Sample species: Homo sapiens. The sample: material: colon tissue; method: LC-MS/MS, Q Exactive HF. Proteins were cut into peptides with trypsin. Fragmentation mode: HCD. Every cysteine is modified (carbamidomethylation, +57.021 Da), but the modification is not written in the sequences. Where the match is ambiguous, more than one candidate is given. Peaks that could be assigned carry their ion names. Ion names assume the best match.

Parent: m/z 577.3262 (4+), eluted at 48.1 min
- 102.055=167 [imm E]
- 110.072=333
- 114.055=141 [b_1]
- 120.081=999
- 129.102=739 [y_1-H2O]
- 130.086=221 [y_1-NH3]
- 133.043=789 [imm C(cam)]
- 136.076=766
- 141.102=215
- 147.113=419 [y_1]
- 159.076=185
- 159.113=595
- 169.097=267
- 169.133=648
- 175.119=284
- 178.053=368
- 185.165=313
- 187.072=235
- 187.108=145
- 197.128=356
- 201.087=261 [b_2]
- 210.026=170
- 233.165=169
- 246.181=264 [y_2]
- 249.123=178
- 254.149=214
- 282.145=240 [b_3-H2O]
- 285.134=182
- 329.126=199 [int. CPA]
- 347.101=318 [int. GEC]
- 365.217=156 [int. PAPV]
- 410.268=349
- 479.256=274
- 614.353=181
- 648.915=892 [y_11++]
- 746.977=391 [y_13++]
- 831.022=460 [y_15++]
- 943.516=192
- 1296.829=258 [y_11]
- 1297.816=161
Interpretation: [Acetyl]-ASVGECPAPVPVKDKKLLEVK (0.90)
Modified residues: acetylation on the N-terminus
Calculated mass: 2305.2716 Da
Error: +1.8 ppm
Explained intensity: 43%